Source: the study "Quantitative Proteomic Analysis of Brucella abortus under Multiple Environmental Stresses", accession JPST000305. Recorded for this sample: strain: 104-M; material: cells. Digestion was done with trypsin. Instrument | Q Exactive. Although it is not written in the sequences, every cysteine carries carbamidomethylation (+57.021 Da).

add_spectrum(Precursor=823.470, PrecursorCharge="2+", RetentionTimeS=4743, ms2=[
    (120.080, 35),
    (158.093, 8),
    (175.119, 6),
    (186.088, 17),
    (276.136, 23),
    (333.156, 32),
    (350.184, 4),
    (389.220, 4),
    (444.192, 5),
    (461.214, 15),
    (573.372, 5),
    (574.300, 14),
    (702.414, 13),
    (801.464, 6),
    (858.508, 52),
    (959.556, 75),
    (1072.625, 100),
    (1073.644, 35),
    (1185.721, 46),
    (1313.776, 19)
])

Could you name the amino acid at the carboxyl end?
It is arginine (R).

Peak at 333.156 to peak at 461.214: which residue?
The residue matching the gap of 128.058 is glutamine (Q), residue mass 128.059.

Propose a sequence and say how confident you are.
#1 NAFQILTGVETLALR (99%)

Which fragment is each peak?
immonium F	120.080
a2	158.093
y1	175.119
b2	186.088
int(FQ)	276.136
b3	333.156
int(FQI)	389.220
b4-NH3	444.192
b4	461.214
y5	573.372
b5	574.300
y6	702.414
y8	858.508
y9	959.556
y11	1185.721
y12	1313.776

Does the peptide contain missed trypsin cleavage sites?
None were missed.

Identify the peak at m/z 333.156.
The ion observed at m/z 333.156 is b3. It represents the first 3 residues (NAF), charge 1+.

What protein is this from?
O-succinylhomoserine sulfhydrylase (BruAb1_0807, Q57DV9), residues 280 to 294.

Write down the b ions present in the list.
b2, b3, b4 and b5.